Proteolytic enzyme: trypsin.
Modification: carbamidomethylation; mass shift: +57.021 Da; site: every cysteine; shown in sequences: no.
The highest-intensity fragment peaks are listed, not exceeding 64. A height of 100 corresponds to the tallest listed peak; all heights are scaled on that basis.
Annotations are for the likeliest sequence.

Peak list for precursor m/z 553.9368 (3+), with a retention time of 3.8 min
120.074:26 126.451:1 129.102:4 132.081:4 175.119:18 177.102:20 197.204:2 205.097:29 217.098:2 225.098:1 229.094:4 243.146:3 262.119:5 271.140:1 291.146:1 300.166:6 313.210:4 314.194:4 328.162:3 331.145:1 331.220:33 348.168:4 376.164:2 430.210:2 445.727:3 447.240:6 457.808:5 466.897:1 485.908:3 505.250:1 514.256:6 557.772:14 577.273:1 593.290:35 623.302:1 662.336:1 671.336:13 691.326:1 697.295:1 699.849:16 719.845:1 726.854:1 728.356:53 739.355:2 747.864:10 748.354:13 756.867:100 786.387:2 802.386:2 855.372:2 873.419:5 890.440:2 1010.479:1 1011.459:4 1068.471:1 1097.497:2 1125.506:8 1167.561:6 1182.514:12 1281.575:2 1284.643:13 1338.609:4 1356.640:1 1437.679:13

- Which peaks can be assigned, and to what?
  y1 175.119; a2 177.102; b2 205.097; int SH 225.098; int GGGG 229.094; b3 262.119; int GGGV 271.140; y2-H2O 313.210; y2-NH3 314.194; y2 331.220; a5 348.168; b5 376.164; y8++ 445.727; y14+++ 466.897; y15+++ 485.908; y9-H2O++ 505.250; y9++ 514.256; y10++ 557.772; y11++ 593.290; y13-H2O++ 662.336; y13++ 671.336; y14++ 699.849; y15-NH3++ 719.845; y15++ 728.356; y16-H2O++ 747.864; y16-NH3++ 748.354; y16++ 756.867; y7-NH3 786.387; y8-NH3 873.419; y8 890.440; y9-NH3 1010.479; b12-H2O 1011.459; b13-H2O 1125.506; y11-H2O 1167.561; y12 1284.643

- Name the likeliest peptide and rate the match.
  FGGGGVASHSATNADRR (0.99)